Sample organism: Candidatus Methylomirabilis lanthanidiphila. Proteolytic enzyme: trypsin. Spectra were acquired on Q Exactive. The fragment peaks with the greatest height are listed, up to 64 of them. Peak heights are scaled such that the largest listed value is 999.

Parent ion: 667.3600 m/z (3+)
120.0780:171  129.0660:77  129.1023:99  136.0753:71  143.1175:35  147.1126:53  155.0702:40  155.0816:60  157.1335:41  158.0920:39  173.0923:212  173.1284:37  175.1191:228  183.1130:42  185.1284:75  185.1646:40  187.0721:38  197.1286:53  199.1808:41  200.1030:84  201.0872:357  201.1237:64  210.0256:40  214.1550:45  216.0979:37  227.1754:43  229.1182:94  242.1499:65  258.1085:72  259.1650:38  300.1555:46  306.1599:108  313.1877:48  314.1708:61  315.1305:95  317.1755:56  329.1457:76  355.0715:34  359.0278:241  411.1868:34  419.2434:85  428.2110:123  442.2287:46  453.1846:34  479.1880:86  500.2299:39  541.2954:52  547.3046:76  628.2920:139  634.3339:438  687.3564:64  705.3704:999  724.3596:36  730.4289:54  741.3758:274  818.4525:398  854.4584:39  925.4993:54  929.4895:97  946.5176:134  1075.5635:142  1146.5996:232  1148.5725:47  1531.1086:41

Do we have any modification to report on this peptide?
No modifications to list.

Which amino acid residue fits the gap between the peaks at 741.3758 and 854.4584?
It works out to 113.0826, which fits leucine or isoleucine (L/I) (residue mass 113.0841).

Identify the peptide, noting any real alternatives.
AELDAQLIAEQIASQLMR 99%

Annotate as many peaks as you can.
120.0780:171[?]  129.0660:77[?]  129.1023:99[?]  136.0753:71[?]  143.1175:35[?]  147.1126:53[?]  155.0702:40[?]  155.0816:60[?]  157.1335:41[internal IA-CO]  158.0920:39[y1-NH3+]  173.0923:212[a2+]  173.1284:37[?]  175.1191:228[y1+]  183.1130:42[?]  185.1284:75[internal IA]  185.1646:40[?]  187.0721:38[internal DA]  197.1286:53[?]  199.1808:41[internal LI-CO]  200.1030:84[internal AQ]  201.0872:357[b2+]  201.1237:64[internal LD-CO]  210.0256:40[?]  214.1550:45[internal QL-CO]  216.0979:37[internal SQ]  227.1754:43[internal LI]  229.1182:94[internal LD]  242.1499:65[internal QL]  258.1085:72[internal EQ]  259.1650:38[?]  300.1555:46[internal LDA]  306.1599:108[y2+]  313.1877:48[internal AQL]  314.1708:61[b3+]  315.1305:95[internal DAQ]  317.1755:56[?]  329.1457:76[internal AEQ]  355.0715:34[?]  359.0278:241[?]  411.1868:34[b4-H2O+]  419.2434:85[y3+]  428.2110:123[internal LDAQ]  442.2287:46[internal IAEQ]  453.1846:34[?]  479.1880:86[?]  500.2299:39[b5+]  541.2954:52[?]  547.3046:76[y4+]  628.2920:139[b6+]  634.3339:438[y5+]  687.3564:64[y6-H2O+]  705.3704:999[y6+]  724.3596:36[b7-NH3+]  730.4289:54[?]  741.3758:274[b7+]  818.4525:398[y7+]  854.4584:39[b8+]  925.4993:54[b9+]  929.4895:97[y8-NH3+]  946.5176:134[y8+]  1075.5635:142[y9+]  1146.5996:232[y10+]  1148.5725:47[?]  1531.1086:41[?]

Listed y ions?
y1, y2, y3, y4, y5, y6, y7, y8, y9 and y10.

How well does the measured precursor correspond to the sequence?
Theory gives m/z 667.3542; the error is then +8.7 ppm.